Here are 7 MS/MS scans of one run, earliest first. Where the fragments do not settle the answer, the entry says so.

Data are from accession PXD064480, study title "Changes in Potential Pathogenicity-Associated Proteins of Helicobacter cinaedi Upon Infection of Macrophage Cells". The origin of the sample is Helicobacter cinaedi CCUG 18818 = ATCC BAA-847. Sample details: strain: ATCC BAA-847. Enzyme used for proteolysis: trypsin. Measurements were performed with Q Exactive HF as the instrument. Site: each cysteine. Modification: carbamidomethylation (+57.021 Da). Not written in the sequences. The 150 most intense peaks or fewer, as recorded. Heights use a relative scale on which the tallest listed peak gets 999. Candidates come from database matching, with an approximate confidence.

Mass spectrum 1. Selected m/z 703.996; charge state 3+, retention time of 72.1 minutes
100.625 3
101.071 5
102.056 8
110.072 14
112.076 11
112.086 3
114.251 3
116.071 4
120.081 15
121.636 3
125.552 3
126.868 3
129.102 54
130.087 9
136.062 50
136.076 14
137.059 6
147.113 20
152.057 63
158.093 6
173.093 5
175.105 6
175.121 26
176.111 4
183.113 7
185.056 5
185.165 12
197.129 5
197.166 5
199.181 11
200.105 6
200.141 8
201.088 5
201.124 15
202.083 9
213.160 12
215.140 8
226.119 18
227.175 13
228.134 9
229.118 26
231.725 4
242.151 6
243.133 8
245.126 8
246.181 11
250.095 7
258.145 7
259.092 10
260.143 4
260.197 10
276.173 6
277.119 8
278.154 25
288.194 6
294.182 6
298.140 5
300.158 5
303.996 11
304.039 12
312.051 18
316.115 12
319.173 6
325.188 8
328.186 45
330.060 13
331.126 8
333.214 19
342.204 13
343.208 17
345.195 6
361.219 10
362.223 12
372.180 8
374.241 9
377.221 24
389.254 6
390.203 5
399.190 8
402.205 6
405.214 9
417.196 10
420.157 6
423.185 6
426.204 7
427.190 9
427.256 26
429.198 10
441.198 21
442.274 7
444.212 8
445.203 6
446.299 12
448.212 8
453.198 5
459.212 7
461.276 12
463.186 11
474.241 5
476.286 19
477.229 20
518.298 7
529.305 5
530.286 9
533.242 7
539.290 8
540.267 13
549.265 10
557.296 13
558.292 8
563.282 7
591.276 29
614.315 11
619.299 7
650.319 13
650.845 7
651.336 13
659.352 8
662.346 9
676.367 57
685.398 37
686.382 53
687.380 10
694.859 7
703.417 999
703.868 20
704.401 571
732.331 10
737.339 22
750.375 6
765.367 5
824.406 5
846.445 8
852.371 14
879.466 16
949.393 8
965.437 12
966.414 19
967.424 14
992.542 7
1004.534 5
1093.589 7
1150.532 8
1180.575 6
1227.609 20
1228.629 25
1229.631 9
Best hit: unidentified
Precursor neutral mass: 2108.966 Da

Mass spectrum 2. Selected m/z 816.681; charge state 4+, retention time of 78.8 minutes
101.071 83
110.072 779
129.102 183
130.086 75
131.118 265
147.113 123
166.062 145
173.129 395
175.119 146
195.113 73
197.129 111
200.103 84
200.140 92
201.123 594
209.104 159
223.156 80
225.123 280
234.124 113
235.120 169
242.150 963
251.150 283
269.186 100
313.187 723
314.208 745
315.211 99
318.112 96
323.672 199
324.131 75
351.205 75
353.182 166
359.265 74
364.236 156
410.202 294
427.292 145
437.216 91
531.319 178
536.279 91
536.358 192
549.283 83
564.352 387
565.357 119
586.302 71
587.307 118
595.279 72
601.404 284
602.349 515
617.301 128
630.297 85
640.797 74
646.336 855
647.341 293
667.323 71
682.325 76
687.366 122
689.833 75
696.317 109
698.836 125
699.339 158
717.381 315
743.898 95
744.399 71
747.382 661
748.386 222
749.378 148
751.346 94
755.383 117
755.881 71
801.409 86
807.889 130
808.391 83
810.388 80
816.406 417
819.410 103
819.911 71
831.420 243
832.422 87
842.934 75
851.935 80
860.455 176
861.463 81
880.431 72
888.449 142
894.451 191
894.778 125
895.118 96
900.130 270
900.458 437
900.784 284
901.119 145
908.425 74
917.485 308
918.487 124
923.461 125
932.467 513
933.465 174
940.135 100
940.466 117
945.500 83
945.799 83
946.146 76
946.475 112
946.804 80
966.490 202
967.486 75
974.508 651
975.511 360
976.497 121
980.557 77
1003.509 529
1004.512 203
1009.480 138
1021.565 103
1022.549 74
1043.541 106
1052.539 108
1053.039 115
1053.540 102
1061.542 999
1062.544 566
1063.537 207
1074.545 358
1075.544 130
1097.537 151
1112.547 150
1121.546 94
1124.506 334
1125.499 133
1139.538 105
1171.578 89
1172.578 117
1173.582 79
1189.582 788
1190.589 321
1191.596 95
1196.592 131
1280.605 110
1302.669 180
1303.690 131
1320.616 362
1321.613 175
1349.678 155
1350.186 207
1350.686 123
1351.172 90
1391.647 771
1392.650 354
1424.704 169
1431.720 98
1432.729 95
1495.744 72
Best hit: no reliable match
Precursor neutral mass: 3262.695 Da

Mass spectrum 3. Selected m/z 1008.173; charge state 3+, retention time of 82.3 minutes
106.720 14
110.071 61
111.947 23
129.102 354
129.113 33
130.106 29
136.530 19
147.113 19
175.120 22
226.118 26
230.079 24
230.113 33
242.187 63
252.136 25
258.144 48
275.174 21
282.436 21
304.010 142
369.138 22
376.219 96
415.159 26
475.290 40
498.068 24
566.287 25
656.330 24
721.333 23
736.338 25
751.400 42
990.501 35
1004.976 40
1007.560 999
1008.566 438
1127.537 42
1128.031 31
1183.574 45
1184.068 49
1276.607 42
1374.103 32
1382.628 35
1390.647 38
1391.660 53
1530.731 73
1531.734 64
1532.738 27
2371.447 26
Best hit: not identified
Precursor neutral mass: 3021.497 Da

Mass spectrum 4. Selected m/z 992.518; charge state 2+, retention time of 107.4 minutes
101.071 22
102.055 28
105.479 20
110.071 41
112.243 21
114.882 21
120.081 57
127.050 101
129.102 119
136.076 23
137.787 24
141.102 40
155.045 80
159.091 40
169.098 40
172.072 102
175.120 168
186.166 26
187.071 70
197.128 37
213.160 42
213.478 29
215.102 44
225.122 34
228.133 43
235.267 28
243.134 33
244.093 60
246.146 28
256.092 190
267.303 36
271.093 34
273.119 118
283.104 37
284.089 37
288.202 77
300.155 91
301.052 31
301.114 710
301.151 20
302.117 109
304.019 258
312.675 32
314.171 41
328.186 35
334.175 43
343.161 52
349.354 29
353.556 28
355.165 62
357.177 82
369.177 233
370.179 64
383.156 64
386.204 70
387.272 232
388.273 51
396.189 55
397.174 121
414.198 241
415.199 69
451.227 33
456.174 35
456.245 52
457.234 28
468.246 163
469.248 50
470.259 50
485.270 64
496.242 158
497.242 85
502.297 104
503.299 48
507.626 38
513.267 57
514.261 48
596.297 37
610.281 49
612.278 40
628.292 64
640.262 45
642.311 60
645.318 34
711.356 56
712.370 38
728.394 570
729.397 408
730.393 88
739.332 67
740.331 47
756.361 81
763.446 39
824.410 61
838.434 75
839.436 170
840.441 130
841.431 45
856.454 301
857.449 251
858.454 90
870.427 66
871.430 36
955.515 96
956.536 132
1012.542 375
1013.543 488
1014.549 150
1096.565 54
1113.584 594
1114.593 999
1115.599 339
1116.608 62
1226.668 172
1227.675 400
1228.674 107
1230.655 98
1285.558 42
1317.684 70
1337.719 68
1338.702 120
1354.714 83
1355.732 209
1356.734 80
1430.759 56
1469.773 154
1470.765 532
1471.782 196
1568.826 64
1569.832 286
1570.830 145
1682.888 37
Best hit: no confident match
Precursor neutral mass: 1983.021 Da
Several fragments fit a peptide of similar m/z: NGEIVDQITGVQPEDVIR, 2+, precursor 991.51. Ions: b2 172.072, y1 175.120, y2 288.202, b3 301.114, y3 387.272, b4 414.198, y4 502.297, b5 513.267, b6 628.292, y6 728.394, y7 856.454, y8 955.515, y9 1012.542, y10 1113.584, y11 1226.668, y14 1568.826

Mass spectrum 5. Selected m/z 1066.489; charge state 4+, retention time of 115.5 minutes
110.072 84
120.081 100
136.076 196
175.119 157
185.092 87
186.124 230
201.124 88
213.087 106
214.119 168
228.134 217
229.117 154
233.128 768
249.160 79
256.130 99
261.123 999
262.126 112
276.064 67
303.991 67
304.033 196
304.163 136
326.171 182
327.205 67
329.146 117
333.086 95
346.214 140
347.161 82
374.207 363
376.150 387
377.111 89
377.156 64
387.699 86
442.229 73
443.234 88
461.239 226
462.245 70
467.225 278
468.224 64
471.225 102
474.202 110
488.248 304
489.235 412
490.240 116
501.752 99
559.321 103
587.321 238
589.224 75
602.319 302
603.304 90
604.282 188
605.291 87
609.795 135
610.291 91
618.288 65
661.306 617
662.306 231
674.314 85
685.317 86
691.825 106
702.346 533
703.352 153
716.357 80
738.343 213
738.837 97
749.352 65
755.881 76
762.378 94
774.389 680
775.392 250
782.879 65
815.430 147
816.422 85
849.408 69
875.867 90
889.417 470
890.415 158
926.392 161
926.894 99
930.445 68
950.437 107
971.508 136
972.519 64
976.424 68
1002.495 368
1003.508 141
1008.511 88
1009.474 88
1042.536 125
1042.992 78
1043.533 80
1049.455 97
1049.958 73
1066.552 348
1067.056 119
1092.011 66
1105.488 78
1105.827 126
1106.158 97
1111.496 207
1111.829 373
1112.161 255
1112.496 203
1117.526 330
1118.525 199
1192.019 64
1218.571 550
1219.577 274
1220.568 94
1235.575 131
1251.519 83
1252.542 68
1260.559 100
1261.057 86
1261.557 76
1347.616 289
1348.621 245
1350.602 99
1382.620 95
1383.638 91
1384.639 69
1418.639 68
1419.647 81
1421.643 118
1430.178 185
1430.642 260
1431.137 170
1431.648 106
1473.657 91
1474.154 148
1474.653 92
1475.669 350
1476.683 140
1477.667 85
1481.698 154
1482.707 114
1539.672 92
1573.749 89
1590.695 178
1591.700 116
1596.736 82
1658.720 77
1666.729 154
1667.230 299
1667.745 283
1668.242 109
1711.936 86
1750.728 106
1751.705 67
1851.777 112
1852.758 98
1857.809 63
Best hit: none found
Precursor neutral mass: 4261.927 Da

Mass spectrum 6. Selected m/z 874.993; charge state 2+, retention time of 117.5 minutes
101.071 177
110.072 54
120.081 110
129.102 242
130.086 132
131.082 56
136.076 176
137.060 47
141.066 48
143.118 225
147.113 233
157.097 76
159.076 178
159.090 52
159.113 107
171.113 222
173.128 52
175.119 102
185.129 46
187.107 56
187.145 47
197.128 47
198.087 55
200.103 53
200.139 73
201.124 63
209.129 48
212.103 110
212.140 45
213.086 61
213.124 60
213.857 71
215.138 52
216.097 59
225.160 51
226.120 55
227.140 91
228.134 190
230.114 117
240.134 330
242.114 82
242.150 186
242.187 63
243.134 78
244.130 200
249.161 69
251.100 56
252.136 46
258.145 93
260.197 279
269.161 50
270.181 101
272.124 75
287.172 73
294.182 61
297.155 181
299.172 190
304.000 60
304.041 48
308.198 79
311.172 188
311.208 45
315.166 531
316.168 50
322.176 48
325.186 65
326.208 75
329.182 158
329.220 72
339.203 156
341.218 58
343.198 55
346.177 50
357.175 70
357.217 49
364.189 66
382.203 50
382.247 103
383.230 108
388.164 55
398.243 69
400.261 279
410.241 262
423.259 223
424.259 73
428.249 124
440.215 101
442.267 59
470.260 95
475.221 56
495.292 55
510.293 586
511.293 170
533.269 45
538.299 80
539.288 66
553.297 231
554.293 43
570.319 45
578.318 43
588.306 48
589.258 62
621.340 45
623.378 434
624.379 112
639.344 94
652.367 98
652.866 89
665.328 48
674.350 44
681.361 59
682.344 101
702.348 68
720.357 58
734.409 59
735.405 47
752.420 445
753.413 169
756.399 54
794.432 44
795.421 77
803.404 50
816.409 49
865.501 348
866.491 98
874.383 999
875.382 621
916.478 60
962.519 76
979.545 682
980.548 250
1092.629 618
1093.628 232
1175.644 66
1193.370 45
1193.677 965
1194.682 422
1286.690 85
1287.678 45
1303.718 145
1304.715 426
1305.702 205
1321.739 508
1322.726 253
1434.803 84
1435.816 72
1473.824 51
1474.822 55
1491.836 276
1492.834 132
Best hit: ISQIPHFKDLFYIK
Chance of being right: 60%
Precursor neutral mass: 1747.971 Da
What each peak is: [(101.071, "immonium Q"), (110.072, "immonium H"), (120.081, "immonium F"), (129.102, "y1-18"), (130.086, "y1-17"), (136.076, "immonium Y"), (147.113, "y1"), (173.128, "a2"), (201.124, "b2"), (242.187, "y2-18"), (260.197, "y2"), (311.172, "b3-18"), (329.182, "b3"), (423.259, "y3"), (424.259, "y3+i"), (442.267, "b4"), (553.297, "y4-17")]

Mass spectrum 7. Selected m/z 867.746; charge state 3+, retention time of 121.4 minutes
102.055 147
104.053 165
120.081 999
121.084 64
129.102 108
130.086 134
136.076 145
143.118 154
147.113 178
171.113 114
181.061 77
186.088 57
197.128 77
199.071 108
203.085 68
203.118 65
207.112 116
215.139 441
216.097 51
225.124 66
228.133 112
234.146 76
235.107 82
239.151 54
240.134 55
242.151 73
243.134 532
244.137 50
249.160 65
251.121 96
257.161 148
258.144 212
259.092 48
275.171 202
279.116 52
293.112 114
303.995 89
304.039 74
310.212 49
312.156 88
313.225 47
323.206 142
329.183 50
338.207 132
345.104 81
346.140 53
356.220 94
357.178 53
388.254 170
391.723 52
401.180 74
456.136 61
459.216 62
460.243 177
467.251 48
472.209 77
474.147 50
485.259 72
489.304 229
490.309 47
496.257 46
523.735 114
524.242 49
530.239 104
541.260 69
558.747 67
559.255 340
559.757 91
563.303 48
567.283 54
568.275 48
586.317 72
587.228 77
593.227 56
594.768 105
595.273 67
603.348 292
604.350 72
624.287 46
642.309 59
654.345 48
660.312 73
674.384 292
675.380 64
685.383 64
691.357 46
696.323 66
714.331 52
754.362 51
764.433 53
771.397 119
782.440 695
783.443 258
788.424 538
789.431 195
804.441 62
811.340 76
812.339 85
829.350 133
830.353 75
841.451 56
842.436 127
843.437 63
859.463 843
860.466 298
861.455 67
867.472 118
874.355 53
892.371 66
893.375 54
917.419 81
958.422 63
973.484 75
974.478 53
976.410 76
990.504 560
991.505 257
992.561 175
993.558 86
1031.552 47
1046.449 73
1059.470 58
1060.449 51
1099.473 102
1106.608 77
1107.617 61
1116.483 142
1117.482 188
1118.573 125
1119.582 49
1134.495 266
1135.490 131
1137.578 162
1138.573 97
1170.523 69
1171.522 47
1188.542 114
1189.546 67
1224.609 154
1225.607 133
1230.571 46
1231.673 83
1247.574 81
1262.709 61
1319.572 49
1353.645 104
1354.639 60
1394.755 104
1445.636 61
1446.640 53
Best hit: no confident match
Precursor neutral mass: 2600.216 Da
Several fragments fit a peptide of similar m/z: TPSSSVTQEEAAMLYEFMTTGVNPLPPKPESK, 4+, precursor 867.43. Ions: y1 147.113, y2 234.146, y4 460.243, y7 782.440, b9 917.419, b12 1188.542, y12 1262.709, b13 1319.572